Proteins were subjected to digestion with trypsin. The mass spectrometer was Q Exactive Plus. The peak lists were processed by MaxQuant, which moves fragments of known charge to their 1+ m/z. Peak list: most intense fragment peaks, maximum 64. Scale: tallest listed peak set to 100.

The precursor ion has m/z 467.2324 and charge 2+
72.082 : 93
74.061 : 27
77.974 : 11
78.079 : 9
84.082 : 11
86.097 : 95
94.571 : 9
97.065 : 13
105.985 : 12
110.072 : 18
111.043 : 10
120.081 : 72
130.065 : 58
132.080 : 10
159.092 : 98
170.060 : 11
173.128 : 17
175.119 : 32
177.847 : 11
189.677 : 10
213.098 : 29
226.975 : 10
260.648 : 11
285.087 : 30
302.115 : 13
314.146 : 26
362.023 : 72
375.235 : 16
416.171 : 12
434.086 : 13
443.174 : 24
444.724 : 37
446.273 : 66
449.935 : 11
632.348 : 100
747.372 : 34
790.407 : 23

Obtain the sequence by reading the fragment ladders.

Given a precursor m/z of 467.2324 and a charge of 2+, the neutral mass equals 932.450 Da.

The y series is read from the C-terminus and starts from water plus a proton (19.018):
y1 175.119: +156.101 = R
y3 375.235: +200.116 = tentatively L/I + S, or T + V, order unknown
y4 446.273: +71.038 = A
y5 632.348: +186.075 = W
y6 747.372: +115.024 = D
What remains between the final y ion and the whole peptide (MH+)? 186.09 = W

That gives WDWA{200.116}R; these steps do not settle the rest.

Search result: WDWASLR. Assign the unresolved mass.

200.116 Da is SL, whose residues add up to 200.116.
Peptide mass: 932.450 Da (calculated).

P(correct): 0.99
Peak annotations: immonium L/I (86.097), immonium W (159.092), y1 (175.119), b2 (302.115), y3 (375.235), y4 (446.273), y5 (632.348), y6 (747.372)